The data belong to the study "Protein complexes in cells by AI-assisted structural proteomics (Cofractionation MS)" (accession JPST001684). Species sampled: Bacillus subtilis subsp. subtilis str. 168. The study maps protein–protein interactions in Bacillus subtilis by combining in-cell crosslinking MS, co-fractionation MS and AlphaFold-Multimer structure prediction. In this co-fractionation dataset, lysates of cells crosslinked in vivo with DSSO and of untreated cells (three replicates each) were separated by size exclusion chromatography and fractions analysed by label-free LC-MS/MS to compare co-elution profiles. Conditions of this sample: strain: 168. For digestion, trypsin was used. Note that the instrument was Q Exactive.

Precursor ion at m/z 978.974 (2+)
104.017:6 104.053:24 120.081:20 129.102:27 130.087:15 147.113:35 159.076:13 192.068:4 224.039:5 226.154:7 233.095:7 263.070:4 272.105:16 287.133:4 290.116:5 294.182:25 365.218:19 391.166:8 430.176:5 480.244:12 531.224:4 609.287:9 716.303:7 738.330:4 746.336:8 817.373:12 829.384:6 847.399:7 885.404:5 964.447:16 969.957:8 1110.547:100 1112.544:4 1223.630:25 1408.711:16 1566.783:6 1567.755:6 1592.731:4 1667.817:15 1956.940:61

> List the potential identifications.
#1 ASMTGTGQLPKFEEDAFK, probability 99%

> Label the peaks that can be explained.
[(147.113, "y1 +K"), (294.182, "y2 +F"), (365.218, "y3 +A"), (480.244, "y4 +D"), (609.287, "y5 +E"), (738.330, "y6 +E"), (885.404, "y7 +F"), (1110.547, "y9 +PK"), (1223.630, "y10 +L"), (1408.711, "y12 +GQ"), (1566.783, "y14 +GT"), (1667.817, "y15 +T"), (159.076, "b2 +AS"), (290.116, "b3 +M"), (391.166, "b4 +T"), (847.399, "b9"), (1592.731, "b15"), (129.102, "y1-18"), (130.087, "y1-17"), (272.105, "b3-18"), (430.176, "b5-18"), (531.224, "b6-18"), (716.303, "b8-18"), (829.384, "b9-18"), (969.957, "p-18^2"), (1956.940, "p"), (226.154, "internal PK"), (233.095, "internal MT"), (287.133, "internal TGQ"), (746.336, "internal PKFEED"), (104.053, "M immonium"), (120.081, "F immonium")]

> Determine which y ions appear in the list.
y1, y2, y3, y4, y5, y6, y7, y9, y10, y12, y14 and y15.

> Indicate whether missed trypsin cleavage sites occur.
The enzyme failed to cut after K11, giving a count of 1.